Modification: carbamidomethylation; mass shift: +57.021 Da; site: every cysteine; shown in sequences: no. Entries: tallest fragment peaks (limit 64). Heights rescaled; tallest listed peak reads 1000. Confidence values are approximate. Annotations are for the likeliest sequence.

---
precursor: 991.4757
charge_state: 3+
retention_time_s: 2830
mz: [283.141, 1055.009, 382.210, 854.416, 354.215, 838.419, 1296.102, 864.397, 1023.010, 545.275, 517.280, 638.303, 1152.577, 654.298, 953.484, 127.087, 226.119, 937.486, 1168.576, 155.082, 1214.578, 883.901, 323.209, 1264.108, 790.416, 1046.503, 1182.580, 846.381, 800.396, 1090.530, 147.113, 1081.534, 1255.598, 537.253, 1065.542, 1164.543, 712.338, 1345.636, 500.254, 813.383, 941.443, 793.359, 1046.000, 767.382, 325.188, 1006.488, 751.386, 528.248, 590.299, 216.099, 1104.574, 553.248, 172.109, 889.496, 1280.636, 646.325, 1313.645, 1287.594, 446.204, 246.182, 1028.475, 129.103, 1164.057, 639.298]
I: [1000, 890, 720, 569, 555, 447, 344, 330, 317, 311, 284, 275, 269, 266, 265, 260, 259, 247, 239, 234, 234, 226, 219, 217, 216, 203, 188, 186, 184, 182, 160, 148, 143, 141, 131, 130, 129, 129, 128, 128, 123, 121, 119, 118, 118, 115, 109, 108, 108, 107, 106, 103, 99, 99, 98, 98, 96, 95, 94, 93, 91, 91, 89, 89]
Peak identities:
127.087 a2
129.103 y1-H2O
147.113 y1
155.082 b2
216.099 int. QS
226.119 int. PQ
246.182 y2
283.141 b3
323.209 int. PPK
325.188 int. PQV
354.215 a4
382.210 b4
517.280 a5
528.248 b5-NH3
537.253 y4
545.275 b5
638.303 y5
646.325 b6
751.386 y6
793.359 b7
800.396 b8-CH4SO
838.419 y7
846.381 b8-H2O
864.397 b8
937.486 y8
1006.488 y17²⁺
1023.010 y18-CH4SO²⁺
1046.000 y18-H2O²⁺
1046.503 y18-NH3²⁺
1055.009 y18²⁺
1065.542 y9
1090.530 y19²⁺
1152.577 y10
1164.057 y20²⁺
1168.576 b11-H2O
1214.578 y21²⁺
1264.108 y22-CH4SO²⁺
1280.636 y11
1287.594 y22-NH3²⁺
1296.102 y22²⁺
1313.645 y23-CH4SO²⁺
1345.636 y23²⁺
Assignment: GPQVYTM(ox)APPKEEM(ox)TQSQVSITCMVK
Reliability: confident, 98%
Other contenders: none in contention
PTMs: oxidation on M7 and oxidation on M14; Molecular formula: C125H206N32O43S4; Precursor mass error: +8.5 ppm; Intensity explained: 75%; Observed mass: 2971.405 Da

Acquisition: Species of origin: Homo sapiens. Digestion protease: trypsin. Acquisition details: instrument Q Exactive, fragmentation HCD.